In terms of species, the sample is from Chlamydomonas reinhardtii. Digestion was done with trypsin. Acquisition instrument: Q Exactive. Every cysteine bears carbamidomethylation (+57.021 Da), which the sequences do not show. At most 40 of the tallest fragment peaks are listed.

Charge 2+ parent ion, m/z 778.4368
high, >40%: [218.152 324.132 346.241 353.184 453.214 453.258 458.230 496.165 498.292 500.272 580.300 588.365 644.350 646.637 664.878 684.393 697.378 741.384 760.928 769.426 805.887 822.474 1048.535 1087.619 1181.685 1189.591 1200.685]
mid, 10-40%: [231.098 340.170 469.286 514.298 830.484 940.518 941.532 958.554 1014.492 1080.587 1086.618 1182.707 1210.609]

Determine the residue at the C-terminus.
K (lysine).

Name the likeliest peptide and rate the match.
EVQLQQLEELKAK
Probability correct: 99%

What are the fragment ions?
218.152 -> y2, 346.241 -> y3, 580.300 -> b5-H2O, 588.365 -> y5, 769.426 -> parent-H2O++, 830.484 -> y7, 940.518 -> y8-H2O, 941.532 -> y8-NH3, 958.554 -> y8, 1086.618 -> y9, 1181.685 -> y10-H2O, 1210.609 -> b10

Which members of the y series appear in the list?
y2, y3, y5, y7, y8 and y9.

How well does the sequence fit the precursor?
m/z (calc) = 778.4381; error = -1.7 ppm.

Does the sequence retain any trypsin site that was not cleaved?
1 left uncut: after K11.

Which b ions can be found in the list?
b10.